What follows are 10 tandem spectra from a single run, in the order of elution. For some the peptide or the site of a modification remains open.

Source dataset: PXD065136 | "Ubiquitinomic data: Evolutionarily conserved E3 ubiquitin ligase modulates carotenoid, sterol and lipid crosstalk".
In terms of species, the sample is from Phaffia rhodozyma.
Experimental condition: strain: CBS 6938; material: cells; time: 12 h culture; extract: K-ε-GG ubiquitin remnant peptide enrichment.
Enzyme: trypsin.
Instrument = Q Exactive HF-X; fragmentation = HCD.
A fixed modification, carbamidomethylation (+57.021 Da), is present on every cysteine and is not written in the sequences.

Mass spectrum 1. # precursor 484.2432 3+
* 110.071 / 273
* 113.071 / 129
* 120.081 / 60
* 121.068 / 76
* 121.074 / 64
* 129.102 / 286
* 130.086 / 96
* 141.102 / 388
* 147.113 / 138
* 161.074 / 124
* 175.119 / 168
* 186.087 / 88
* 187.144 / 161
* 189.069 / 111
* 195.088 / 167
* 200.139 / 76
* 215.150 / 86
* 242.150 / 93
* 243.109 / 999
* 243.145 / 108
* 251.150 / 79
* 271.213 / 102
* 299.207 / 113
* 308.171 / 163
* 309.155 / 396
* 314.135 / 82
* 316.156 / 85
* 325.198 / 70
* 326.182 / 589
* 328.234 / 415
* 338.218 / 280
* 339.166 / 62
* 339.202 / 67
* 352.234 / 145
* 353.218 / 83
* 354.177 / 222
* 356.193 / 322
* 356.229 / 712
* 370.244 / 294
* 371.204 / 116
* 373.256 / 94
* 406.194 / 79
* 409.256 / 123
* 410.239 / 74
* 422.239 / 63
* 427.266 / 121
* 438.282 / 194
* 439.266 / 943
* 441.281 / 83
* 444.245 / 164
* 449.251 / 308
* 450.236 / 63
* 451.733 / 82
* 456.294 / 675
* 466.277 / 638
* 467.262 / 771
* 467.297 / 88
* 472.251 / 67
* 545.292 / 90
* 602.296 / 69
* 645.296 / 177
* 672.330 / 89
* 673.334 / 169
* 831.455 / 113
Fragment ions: imm H (110.071); imm F (120.081); y1-H2O (129.102); y1-NH3 (130.086); y1 (147.113); b2 (195.088); b3-H2O (314.135); b5 2+ (316.156); y4 (444.245); y5 (545.292)
Rank 1: HGHGK[GG]FQTPAEK
Confidence: 90%

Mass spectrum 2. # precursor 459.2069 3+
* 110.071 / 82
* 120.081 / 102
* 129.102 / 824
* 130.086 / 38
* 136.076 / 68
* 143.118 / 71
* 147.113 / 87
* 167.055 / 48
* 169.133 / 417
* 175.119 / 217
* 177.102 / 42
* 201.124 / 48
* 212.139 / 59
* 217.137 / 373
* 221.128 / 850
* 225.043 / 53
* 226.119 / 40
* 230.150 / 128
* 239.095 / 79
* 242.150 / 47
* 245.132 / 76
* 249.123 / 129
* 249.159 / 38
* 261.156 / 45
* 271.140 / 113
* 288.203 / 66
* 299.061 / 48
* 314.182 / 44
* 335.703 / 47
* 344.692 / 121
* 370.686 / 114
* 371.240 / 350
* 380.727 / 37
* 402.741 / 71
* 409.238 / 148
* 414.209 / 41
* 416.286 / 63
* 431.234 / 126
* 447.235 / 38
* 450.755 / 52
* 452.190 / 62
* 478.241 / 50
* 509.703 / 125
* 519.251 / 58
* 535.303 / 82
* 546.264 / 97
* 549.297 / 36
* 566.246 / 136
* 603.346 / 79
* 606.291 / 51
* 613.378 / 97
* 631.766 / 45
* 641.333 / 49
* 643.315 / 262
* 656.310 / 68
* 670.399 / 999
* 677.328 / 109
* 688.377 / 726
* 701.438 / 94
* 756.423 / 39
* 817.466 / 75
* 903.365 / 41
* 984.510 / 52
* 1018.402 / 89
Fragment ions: imm H (110.071); y1-H2O (129.102); y1-NH3 (130.086); y1 (147.113); a2 (217.137); b2 (245.132); y2 (261.156); y8 2+ (452.190); y9 2+ (509.703); y5 (519.251); y10 2+ (566.246); y11 2+ (631.766); y6 (656.310); y8 (903.365); y9 (1018.402)
Rank 1: LMIDCSHGNSNK
Confidence: 90%

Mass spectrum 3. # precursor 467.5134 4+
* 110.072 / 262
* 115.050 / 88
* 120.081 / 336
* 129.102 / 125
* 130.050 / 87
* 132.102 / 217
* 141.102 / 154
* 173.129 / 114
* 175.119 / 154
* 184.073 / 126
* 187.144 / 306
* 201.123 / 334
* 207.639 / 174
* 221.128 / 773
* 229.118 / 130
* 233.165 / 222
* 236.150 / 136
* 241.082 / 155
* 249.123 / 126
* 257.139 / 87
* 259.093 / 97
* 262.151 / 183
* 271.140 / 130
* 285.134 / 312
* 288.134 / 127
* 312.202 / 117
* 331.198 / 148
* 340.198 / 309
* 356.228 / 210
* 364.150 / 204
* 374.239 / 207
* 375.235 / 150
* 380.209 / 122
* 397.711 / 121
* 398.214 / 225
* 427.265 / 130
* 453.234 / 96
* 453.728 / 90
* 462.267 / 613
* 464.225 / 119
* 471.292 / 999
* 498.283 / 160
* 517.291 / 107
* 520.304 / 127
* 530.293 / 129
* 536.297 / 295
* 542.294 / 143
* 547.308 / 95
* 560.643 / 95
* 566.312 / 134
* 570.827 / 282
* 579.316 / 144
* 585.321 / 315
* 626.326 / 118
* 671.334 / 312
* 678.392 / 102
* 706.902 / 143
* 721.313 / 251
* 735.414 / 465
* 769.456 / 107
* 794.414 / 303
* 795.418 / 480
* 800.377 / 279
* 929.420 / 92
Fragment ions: imm H (110.072); imm F (120.081); y1 (175.119); a2 (233.165); y2 (262.151); y3 (375.235); b3-H2O (380.209); b3 (398.214); y4 (462.267); y9 2+ (520.304); y13 3+ (536.297); y10 2+ (570.827); y14 3+ (585.321); y12 2+ (735.414); y7 (769.456)
Rank 1: LFHSK[GG]TNRPPLSISR
Confidence: 99%
Apparently also in the isolation window: TFDLQPAASHPSK (3+), giving b2 (249.123); y3 (331.198); b3 (364.150); y6 (626.326); y8 (794.414)

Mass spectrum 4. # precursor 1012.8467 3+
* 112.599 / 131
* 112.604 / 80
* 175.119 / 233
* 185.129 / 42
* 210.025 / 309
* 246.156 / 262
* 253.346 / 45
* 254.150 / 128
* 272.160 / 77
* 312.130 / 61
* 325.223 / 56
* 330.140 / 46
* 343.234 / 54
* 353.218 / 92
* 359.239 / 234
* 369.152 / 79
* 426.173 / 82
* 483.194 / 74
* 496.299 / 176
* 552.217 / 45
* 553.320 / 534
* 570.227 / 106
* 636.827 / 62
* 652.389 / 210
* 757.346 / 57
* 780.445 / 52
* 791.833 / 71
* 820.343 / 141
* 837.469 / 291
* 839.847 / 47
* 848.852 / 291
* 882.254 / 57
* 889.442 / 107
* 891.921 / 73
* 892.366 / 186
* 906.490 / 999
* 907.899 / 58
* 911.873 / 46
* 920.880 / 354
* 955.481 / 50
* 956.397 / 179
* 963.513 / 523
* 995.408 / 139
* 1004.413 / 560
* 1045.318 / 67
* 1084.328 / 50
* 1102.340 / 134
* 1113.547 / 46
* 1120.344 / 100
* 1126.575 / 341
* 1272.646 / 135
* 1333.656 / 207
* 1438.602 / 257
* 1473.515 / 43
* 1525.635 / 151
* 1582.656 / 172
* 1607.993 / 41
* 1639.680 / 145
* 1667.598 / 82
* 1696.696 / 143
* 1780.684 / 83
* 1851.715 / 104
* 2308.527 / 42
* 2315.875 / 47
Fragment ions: b2 (185.129); b3-H2O (254.150); b3 (272.160); b4-H2O (353.218); y10 2+ (636.827); y19 2+ (955.481); y23 2+ (1113.547); y10 (1272.646); y29 2+ (1333.656)
Rank 1: LASVPSGGAASSAAPAAAGGAAAPAAEEKKEEK[GG]
Confidence: 20%
Alternative assignments: LASVPSGGAASSAAPAAAGGAAAPAAEEK[GG]KEEK (20%); LASVPSGGAASSAAPAAAGGAAAPAAEEKK[GG]EEK (20%); other (40%)

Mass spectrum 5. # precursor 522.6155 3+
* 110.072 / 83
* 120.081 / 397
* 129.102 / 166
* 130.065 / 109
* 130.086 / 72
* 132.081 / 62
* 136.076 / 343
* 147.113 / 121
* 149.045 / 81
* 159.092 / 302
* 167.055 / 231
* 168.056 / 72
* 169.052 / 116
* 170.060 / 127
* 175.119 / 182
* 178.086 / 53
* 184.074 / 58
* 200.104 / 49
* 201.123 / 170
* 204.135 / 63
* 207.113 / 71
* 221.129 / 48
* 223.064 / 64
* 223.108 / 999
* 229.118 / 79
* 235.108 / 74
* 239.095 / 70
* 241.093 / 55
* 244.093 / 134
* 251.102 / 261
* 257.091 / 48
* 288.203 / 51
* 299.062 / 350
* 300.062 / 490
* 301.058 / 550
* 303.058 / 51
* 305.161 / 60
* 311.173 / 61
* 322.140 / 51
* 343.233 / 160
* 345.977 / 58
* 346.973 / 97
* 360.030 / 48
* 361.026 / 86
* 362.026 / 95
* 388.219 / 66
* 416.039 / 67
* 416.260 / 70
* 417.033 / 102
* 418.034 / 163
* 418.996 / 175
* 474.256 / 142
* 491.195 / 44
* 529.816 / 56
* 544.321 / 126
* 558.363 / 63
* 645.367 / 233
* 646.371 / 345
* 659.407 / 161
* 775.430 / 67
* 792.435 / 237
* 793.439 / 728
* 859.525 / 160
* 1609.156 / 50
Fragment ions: y1-H2O (129.102); y1-NH3 (130.086); imm Y (136.076); y1 (147.113); imm W (159.092); y3 (343.233); y10 2+ (529.816); y5 (558.363); y6 (659.407); y8 (859.525)
Rank 1: WSAYAQSLTSKPVK
Confidence: 90%
Apparently also in the isolation window: SYFTQQLR (2+), giving y1 (175.119); b2 (251.102); y2 (288.203); y3 (416.260); y4 (544.321); y5 (645.367); y6 (792.435)

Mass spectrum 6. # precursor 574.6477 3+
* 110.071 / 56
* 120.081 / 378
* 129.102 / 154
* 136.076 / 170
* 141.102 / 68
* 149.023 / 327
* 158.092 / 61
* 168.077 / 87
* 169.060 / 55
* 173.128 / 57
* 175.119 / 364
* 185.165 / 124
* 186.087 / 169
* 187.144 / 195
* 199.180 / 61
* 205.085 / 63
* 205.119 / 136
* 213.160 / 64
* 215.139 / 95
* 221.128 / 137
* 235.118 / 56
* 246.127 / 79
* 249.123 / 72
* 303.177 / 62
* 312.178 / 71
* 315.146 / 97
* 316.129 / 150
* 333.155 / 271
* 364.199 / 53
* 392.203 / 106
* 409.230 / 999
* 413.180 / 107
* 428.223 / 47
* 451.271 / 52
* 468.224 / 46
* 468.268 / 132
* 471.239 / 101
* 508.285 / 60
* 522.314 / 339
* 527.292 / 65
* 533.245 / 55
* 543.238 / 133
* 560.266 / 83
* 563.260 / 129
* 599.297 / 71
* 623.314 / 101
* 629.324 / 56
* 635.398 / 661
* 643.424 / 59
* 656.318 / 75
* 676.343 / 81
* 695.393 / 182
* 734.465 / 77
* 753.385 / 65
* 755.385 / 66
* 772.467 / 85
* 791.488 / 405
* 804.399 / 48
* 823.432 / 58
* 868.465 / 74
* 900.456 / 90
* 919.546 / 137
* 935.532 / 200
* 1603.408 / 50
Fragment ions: imm H (110.071); imm F (120.081); a2 (158.092); b2-H2O (168.077); b2-NH3 (169.060); y1 (175.119); internal-VL-CO (185.165); b2 (186.087); y3 2+ (205.119); internal-VL (213.160); internal-PH (235.118); y2 (312.178); b3-H2O (315.146); b3-NH3 (316.129); b3 (333.155); y3-NH3 (392.203); y3 (409.230); b4-NH3 (413.180); internal-K[GG]QG (428.223); internal-PMK[GG] (471.239); y4 (522.314); internal-K[GG]QGV (527.292); b5-H2O (543.238); internal-PMK[GG]Q (599.297); y5 (635.398); internal-PMK[GG]QG (656.318); y11 2+ (695.393); y6 (734.465); internal-PMK[GG]QGV (755.385); y7 (791.488); y8 (919.546)
Rank 1: QGFPMK[GG]QGVLLPHR
Confidence: 99%

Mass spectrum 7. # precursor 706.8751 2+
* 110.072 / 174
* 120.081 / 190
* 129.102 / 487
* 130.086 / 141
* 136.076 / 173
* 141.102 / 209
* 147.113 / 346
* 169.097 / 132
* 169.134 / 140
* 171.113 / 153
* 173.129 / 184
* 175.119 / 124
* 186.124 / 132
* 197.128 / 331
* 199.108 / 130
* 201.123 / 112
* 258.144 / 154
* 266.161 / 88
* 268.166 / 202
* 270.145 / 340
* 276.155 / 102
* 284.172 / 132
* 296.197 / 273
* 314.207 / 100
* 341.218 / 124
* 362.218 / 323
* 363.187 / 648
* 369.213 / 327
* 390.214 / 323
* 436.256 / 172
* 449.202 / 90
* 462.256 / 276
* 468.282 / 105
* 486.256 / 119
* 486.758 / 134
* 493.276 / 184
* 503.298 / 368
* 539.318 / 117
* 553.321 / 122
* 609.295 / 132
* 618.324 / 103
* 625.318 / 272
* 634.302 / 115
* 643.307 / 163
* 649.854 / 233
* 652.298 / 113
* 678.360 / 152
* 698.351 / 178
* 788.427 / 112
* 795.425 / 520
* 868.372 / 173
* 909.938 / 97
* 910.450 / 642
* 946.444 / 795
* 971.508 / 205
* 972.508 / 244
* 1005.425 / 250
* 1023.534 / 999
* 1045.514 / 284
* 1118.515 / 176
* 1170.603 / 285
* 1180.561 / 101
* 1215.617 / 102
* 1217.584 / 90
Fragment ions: imm F (120.081); y1-H2O (129.102); y1-NH3 (130.086); imm Y (136.076); y1 (147.113); internal-GL (171.113); y2-H2O (258.144); y2 (276.155); a2 (362.218); y3 (363.187); b2 (390.214); internal-DGLY (449.202); y4 (462.256); b3 (503.298); b4 (618.324); y5 (625.318); b6 (788.427); y7 (795.425); y8 (910.450); y9 (1023.534); y10 (1170.603)
Rank 1: K[GG]FLDGLYVSEK
Confidence: 99%

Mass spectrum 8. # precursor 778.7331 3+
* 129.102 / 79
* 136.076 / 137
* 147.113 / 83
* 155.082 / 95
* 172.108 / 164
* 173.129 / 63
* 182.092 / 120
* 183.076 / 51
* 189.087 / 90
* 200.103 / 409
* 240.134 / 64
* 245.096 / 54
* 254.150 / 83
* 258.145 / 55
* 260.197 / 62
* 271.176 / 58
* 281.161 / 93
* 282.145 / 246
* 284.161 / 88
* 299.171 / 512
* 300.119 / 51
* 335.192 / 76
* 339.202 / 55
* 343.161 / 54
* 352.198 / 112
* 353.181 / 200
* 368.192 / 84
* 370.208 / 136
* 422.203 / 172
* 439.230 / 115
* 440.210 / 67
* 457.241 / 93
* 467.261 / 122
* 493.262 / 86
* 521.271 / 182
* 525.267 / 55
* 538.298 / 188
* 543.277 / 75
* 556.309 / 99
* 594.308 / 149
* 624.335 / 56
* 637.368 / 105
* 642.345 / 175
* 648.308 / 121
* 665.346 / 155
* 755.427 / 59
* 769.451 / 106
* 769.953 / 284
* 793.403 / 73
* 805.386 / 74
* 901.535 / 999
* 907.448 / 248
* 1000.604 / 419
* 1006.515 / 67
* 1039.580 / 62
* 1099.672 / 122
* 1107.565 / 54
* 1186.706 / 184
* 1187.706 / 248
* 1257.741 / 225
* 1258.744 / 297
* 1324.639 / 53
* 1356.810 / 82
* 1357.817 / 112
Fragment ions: y1-H2O (129.102); y1 (147.113); y11 2+ (648.308); y7 (805.386); b11 (1039.580)
Rank 1: KVVISAPSADAPM[Oxidation]FVCGVNLDK
Confidence: 60%
Alternative assignments: other (40%)
Apparently also in the isolation window: QAVASVVPSASSLVIK (2+), giving b2 (200.103); y2 (260.197); b3 (299.171); b4 (370.208); b5 (457.241); b6 (556.309); y9 (901.535); y10 (1000.604); y11 (1099.672); y12 (1186.706); y13 (1257.741); y14 (1356.810)

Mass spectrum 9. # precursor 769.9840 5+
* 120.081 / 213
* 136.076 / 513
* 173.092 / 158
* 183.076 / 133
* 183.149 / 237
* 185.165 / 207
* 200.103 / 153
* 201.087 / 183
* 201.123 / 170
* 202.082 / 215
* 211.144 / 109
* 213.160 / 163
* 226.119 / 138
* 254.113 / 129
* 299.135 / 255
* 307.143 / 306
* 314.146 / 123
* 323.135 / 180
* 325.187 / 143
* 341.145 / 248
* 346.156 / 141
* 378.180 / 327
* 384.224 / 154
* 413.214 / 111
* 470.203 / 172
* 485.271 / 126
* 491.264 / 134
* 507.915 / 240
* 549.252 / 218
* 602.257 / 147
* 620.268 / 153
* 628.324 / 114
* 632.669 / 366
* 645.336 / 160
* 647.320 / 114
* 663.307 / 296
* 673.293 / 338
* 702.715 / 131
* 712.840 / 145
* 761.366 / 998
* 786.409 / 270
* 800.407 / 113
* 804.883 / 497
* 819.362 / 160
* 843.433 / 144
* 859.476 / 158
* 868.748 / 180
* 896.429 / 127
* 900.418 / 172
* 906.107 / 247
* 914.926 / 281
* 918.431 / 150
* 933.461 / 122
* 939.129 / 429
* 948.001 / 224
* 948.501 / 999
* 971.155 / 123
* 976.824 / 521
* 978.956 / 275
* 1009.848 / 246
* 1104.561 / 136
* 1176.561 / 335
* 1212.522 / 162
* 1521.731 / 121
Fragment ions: imm F (120.081); imm Y (136.076); a2 (173.092); b2-H2O (183.076); internal-VI-CO (185.165); internal-AQ (200.103); b2 (201.087); internal-VI (213.160); b3-H2O (254.113); y2 (307.143); internal-NAQ (314.146); b4-H2O (341.145); y3 (378.180); internal-NAQV (413.214); y4 (491.264); y13 3+ (507.915); y9 2+ (549.252); b6-H2O (602.257); b6 (620.268); y5 (628.324); y11 2+ (663.307); b7-H2O (673.293); y12 2+ (712.840); y13 2+ (761.366); y7 (800.407); y14 2+ (804.883); b8 (819.362); b9-H2O (900.418); y25 3+ (906.107); y16 2+ (914.926); b9 (918.431); y26 3+ (939.129); y27 3+ (976.824); y18 2+ (978.956); y28 3+ (1009.848); y22 2+ (1176.561); y10 (1212.522); y13 (1521.731)
Rank 1: EAASFNAQVIVLNHPGQIGAGYSPVLDCHTAHIACK
Confidence: 99%

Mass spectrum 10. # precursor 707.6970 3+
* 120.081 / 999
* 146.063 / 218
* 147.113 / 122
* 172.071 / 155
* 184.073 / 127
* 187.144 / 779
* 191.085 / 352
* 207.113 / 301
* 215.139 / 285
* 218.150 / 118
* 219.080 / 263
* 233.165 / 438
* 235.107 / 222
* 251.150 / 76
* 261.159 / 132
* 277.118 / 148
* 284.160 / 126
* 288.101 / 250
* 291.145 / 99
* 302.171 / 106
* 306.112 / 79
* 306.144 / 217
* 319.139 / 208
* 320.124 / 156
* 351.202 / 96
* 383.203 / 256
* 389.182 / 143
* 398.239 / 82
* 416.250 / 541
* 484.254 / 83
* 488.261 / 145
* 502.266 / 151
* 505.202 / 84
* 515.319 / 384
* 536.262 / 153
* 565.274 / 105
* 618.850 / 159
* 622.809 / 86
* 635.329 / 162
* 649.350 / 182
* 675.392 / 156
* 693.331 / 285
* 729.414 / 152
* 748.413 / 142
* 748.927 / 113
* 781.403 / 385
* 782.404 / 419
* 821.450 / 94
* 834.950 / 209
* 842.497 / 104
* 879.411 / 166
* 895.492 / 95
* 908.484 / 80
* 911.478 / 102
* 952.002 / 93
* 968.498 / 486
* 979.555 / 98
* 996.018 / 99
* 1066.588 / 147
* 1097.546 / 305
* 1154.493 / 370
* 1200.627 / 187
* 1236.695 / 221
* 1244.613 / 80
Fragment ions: imm F (120.081); y1 (147.113); a2 (191.085); y2 (218.150); b2 (219.080); b3-H2O (288.101); y3-NH3 (302.171); b3 (306.112); internal-FGD (320.124); y4-H2O (398.239); y4 (416.250); y5 (515.319); y12 2+ (618.850); y13 2+ (675.392); y7 (729.414); y14 2+ (748.927); y16 2+ (834.950); y8 (842.497); y17 2+ (908.484); y18 2+ (952.002); y9 (979.555); y10 (1066.588); y12 (1236.695)
Rank 1: MSSFGDFIGLSHIVDVPTAK
Confidence: 99%